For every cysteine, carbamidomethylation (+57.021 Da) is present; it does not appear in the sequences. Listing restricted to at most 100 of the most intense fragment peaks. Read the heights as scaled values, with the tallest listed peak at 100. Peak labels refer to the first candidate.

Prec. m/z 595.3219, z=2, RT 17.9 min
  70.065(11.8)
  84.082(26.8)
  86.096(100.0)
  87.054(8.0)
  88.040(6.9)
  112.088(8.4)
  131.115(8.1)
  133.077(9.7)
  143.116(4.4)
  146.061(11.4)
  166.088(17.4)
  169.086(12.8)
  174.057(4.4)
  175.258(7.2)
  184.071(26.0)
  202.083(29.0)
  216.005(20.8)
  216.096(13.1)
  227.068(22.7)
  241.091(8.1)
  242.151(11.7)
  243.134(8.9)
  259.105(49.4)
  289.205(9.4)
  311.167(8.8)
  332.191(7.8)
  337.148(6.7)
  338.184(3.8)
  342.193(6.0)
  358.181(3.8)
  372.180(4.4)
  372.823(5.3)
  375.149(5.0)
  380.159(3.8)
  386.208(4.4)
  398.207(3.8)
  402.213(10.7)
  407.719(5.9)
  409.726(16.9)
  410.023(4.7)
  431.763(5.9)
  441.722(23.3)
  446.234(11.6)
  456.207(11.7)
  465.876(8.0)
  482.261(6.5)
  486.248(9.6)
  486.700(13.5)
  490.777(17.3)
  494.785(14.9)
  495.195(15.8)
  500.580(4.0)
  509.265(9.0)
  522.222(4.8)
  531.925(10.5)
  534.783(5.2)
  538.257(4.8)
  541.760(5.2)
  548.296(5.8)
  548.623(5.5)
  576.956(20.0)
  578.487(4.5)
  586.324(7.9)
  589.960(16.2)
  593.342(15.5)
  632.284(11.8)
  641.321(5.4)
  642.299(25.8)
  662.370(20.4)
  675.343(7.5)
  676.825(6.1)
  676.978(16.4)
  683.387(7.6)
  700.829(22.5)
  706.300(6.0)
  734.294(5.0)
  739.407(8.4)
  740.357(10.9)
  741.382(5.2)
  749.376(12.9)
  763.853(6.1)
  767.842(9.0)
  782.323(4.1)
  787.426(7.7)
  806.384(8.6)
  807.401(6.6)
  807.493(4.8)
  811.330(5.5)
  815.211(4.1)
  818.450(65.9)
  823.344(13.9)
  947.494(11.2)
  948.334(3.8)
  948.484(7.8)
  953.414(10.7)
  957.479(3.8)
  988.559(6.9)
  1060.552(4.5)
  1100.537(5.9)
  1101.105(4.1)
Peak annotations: y5 at 593.342; y7 +PQ at 818.450; y7++ at 409.726; y9 +GL at 988.559; y9++ at 494.785; b2 +NS at 202.083; b3 +G at 259.105; b2-H2O at 184.071; b3-H2O at 241.091; a1 at 87.054; precursor-H2O++ at 586.324; P immonium at 70.065; L/I immonium at 86.096; R-NH3 immonium at 112.088
Putative peptide: NSGLPQGTFIR (moderate)
Precursor neutral mass: 1188.629 Da

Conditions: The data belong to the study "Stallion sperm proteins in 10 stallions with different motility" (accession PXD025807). The sample under study is from Equus caballus. Experimental condition: material: spermatozoa; method: reversed-phase UHPLC, positive ESI, Q-TOF, auto MS/MS, label-free. The protein sample was treated with trypsin for digestion. Dissociation method: CID.